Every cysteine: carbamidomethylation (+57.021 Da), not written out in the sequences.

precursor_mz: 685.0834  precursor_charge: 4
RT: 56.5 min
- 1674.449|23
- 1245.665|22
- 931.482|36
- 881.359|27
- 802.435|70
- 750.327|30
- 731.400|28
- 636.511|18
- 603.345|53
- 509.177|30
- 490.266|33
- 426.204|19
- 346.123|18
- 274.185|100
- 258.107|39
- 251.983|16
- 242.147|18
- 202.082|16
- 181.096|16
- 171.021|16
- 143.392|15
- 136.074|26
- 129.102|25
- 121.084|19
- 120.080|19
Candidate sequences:
1. YCGQLQMIQEQISNLEAQITDVR, probability 90%
Mods: only the fixed ones; Chemical formula: C115H189N33O40S2; Theoretical neutral mass: 2736.3211 Da; Mass error: -6.1 ppm; Bond coverage: 10 of 22; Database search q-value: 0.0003; Observed mass: 2736.304 Da
Peak annotations: 274.19 = y2, 490.27 = y4, 603.35 = y5, 731.40 = y6, 802.44 = y7, 931.48 = y8, 1245.67 = y11, 509.18 = b4, 750.33 = b6, 881.36 = b7, 202.08 = int SN, 242.15 = int QL, 258.11 = int QE, 136.07 = immonium Y

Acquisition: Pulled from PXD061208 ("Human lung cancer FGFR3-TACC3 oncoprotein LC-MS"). organism=Homo sapiens. Sample conditions: strain: A549; material: cell lysate immunoprecipitate; extract: anti-FLAG immunoprecipitation. The protein sample was treated with trypsin for digestion. Spectra from Orbitrap Exploris 480, fragmentation method HCD.